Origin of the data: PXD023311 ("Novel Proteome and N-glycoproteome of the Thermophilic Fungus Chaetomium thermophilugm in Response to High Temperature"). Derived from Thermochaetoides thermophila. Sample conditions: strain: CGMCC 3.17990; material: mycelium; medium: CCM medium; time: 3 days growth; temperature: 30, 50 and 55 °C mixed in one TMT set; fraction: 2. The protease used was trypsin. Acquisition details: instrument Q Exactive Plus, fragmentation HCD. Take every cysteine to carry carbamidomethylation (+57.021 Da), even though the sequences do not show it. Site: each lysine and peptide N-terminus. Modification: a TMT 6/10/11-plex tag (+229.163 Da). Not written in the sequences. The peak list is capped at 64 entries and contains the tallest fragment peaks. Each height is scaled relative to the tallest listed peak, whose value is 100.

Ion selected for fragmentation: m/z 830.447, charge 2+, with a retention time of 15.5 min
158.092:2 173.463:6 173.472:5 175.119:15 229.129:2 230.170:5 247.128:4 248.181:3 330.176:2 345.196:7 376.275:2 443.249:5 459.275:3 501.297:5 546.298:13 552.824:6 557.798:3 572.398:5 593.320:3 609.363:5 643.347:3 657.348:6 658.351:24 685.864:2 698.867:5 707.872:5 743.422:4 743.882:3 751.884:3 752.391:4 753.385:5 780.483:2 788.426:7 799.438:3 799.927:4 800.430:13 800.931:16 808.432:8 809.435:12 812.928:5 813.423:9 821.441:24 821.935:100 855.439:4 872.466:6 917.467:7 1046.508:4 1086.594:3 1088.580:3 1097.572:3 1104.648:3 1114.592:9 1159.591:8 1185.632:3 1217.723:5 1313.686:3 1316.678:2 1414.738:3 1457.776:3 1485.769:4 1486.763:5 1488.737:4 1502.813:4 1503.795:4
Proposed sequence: DRLEEIEAQTAR
P(correct): 0.99
Competing matches: none
Mods: only the fixed ones
Formula: C66[13C]4H119N20[15N]O25
Protein: Translocation protein (Sec66)-like protein (CTHT_0009430, G0S0B5)
Location: 163-174
Taxon: Chaetomium thermophilum
Measured neutral mass: 1658.879 Da
Stretches of unproven order: I6-E7
Marked peaks: 158.09 y_1-NH3, 175.12 y_1, 229.13 y_2-NH3, 230.17 tag ion, 330.18 y_3-NH3, 345.20 b_1, 501.30 b_2, 546.30 y_5, 557.80 b_7 2+, 593.32 b_8 2+, 657.35 b_9 2+, 658.35 y_11 2+, 698.87 b_10-H2O 2+, 707.87 b_10 2+, 743.42 b_4, 788.43 y_7, 821.44 precursor-H2O 2+, 821.94 precursor-NH3 2+, 855.44 b_5-NH3, 872.47 b_5, 917.47 y_8, 1046.51 y_9, 1086.59 a_7, 1097.57 b_7-NH3, 1114.59 b_7, 1159.59 y_10, 1185.63 b_8, 1313.69 b_9, 1414.74 b_10, 1457.78 a_11, 1485.77 b_11, 1486.76 b_11 M+1